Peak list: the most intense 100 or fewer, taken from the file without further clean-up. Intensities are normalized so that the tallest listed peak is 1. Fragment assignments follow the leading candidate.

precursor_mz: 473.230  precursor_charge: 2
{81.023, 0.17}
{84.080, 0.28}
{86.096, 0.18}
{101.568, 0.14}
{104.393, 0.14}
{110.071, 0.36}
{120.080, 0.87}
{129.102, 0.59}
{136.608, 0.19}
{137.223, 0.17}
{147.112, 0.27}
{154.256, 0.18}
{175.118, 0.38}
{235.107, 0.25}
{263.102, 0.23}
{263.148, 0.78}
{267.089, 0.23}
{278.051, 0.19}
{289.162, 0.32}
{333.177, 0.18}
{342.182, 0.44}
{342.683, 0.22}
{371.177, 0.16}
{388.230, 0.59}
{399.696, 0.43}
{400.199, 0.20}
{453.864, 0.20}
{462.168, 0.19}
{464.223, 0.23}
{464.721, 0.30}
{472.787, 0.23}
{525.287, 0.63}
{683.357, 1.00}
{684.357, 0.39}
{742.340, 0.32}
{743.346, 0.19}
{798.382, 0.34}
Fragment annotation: 683.357 [y6]; 120.080 [immonium F]; 263.148 [y4²⁺]; 525.287 [y4]; 388.230 [y3]; 342.182 [y6²⁺]; 399.696 [y7²⁺]; 684.357 [y6 13C]; 175.118 [y1]; 110.071 [immonium H]; 798.382 [y7]; 289.162 [y2]; 464.721 [prec-NH3²⁺]; 235.107 [a2]; 464.223 [prec-H2O²⁺]; 263.102 [b2]; 342.683 [y6²⁺ 13C]; 400.199 [y7²⁺ 13C]; 333.177 [y6-H2O²⁺]
Candidate peptides: {"FDGTHVNR": "firm"}
Mods: none
Elemental formula: C40H60N14O13
Theoretical neutral mass: 944.4464 Da
Explained intensity: 67%
Bonds covered: 6 of 7
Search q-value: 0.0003
Precursor neutral mass: 944.445 Da

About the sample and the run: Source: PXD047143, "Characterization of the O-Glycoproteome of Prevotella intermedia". The sample material stems from Prevotella intermedia ATCC 25611 = DSM 20706. Sample conditions: strain: ATCC 25611. For digestion, trypsin was used. Spectrometer: Orbitrap Fusion Lumos.